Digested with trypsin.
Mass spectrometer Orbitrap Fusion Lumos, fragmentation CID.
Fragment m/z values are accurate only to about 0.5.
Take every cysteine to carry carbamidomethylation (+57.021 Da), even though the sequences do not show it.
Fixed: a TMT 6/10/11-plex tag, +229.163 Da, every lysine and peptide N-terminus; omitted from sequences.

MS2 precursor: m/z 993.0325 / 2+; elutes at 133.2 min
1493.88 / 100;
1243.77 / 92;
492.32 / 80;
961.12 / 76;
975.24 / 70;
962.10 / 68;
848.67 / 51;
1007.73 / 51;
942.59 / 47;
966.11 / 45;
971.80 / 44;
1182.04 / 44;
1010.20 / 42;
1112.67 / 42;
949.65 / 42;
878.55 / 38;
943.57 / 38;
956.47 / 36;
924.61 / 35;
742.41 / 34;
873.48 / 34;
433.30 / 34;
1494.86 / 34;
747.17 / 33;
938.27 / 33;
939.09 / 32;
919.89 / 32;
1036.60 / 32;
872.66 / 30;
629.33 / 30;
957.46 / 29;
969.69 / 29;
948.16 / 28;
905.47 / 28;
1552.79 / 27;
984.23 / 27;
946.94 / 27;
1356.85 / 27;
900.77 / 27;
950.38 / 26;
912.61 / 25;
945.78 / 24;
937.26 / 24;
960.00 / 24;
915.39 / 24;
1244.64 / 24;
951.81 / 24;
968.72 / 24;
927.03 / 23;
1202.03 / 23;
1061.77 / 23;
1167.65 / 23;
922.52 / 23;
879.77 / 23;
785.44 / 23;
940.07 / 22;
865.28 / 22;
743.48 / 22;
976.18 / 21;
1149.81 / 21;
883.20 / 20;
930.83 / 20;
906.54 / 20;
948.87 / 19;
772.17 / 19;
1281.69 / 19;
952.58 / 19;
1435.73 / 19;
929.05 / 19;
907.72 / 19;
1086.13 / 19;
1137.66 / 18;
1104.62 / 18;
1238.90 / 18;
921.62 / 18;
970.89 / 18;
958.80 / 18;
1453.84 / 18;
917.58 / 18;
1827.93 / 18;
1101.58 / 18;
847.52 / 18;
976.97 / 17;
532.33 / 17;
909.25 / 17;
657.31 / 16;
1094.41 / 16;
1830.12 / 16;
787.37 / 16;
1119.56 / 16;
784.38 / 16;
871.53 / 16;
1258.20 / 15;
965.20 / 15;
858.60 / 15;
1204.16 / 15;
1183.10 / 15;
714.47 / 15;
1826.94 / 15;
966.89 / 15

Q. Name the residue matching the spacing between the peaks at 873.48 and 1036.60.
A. A residue mass of 163.06, that of tyrosine (Y), matches the observed gap of 163.12.

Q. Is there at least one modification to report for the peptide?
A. No, nothing to report.

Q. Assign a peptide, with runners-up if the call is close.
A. FDHIMYTGSTAVGK
Conf.: very strong, 99%
Next best: none in contention

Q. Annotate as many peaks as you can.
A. 433.30 -> y(2), 492.32 -> b(2), 532.33 -> y(3), 629.33 -> b(3), 714.47 -> a(4), 742.41 -> b(4), 848.67 -> y(7), 873.48 -> b(5), 949.65 -> y(8), 984.23 -> parent-H2O++, 1036.60 -> b(6), 1112.67 -> y(9), 1119.56 -> b(7)-H2O, 1137.66 -> b(7), 1243.77 -> y(10), 1244.64 -> y(10) isotope, 1281.69 -> b(9), 1356.85 -> y(11), 1435.73 -> b(11)-H2O, 1453.84 -> b(11), 1493.88 -> y(12), 1494.86 -> y(12) isotope, 1552.79 -> b(12)

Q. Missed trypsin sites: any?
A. No, none.

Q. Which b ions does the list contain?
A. b2, b3, b4, b5, b6, b7, b9, b11 and b12.

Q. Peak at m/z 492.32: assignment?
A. The peak at m/z 492.32 is b(2): the first 2 residues (FD), charge 1+.